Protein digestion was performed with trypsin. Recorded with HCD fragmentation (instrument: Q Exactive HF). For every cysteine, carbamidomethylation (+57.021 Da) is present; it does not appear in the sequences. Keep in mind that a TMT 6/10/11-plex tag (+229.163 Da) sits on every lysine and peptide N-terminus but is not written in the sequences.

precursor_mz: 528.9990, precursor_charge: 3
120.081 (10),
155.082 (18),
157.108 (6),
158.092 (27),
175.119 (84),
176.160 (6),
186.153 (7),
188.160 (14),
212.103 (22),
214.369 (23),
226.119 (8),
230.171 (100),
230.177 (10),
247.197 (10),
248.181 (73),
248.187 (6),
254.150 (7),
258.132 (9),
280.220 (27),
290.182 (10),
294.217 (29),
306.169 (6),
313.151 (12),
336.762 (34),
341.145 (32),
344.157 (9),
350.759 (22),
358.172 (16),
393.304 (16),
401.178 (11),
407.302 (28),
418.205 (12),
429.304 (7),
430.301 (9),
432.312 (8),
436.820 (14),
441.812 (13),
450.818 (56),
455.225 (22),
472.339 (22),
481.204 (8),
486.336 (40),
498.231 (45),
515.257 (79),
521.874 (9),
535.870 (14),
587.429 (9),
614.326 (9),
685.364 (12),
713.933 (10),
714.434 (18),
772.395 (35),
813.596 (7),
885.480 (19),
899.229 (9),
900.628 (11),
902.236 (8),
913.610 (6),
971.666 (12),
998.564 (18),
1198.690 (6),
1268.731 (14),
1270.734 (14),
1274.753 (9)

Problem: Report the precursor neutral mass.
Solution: The neutral mass is 1583.975 Da, from (m/z − 1.00728) × 3.

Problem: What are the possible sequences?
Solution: KILVTYSFR (0.90)

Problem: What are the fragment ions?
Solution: 120.081: imm. F, 157.108: y1-H2O, 158.092: y1-NH3, 175.119: y1, 230.171: whole tag, 294.217: b1 2+, 350.759: b2 2+, 407.302: b3 2+, 587.429: b1, 772.395: y6, 813.596: b3, 885.480: y7, 998.564: y8